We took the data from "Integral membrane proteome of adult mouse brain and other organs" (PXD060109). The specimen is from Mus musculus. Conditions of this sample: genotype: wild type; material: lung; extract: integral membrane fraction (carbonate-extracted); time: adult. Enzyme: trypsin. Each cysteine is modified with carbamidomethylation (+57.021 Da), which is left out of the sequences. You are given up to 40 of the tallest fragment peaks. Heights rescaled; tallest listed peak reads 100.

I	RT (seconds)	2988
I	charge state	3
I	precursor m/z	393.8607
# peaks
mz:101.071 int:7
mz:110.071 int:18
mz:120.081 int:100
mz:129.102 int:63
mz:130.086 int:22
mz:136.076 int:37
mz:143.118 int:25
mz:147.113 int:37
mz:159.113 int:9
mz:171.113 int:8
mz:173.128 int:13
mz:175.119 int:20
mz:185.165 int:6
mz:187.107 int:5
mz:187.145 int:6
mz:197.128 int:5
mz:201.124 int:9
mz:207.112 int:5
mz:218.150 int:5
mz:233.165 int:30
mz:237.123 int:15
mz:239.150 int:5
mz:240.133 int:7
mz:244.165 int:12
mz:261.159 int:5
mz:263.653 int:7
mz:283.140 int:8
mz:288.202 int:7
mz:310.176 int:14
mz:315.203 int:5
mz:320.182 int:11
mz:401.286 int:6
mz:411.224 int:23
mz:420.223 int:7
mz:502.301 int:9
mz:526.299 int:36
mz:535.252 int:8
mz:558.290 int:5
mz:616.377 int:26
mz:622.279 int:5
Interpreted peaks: 147.113: y_1 | 310.176: y_2 | 411.224: y_3 | 558.290: y_4 | 420.223: b_3 | 535.252: b_4 | 622.279: b_5 | 129.102: y_1-H2O | 130.086: y_1-NH3 | 239.150: b_2-H2O | 240.133: b_2-NH3 | 120.081: b_2-H2O 2+ | 101.071: immonium Q | 136.076: immonium Y
Interpretation: KQYDSFTYK [high, 99%]
Share of listed intensity explained: 52%; Protein match: Transmembrane emp24 domain-containing protein 3 (Tmed3, Q78IS1); Species: Mus musculus; Neutral mass: 1178.560 Da; Order not fixed by the main ion series: K1-Y3